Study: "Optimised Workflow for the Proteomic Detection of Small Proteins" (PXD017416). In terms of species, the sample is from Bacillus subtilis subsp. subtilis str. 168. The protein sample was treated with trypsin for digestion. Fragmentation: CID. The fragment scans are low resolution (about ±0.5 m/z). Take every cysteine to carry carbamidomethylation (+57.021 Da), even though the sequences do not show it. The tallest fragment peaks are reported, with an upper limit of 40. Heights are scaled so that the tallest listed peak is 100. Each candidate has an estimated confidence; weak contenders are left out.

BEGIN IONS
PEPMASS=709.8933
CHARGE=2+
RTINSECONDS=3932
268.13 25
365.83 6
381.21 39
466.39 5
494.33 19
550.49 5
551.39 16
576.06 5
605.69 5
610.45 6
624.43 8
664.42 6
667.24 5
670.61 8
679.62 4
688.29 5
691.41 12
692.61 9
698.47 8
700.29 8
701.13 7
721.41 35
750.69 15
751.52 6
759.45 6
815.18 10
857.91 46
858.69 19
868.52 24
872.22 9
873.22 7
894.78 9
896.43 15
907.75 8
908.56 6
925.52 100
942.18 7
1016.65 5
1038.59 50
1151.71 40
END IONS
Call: (+26.02)-IQLIGFGNFEVR
ID confidence: fairly high, 85%
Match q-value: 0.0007
Species: Bacillus subtilis
Measured neutral mass: 1417.772 Da
Interpreted peaks: {"b2": 268.13, "b3": 381.21, "a4": 466.39, "b4": 494.33, "y4": 550.49, "b5": 551.39, "y5": 664.42, "b6": 698.47, "y6": 721.41, "y7": 868.52, "y8": 925.52, "b9": 1016.65, "y9": 1038.59, "y10": 1151.71}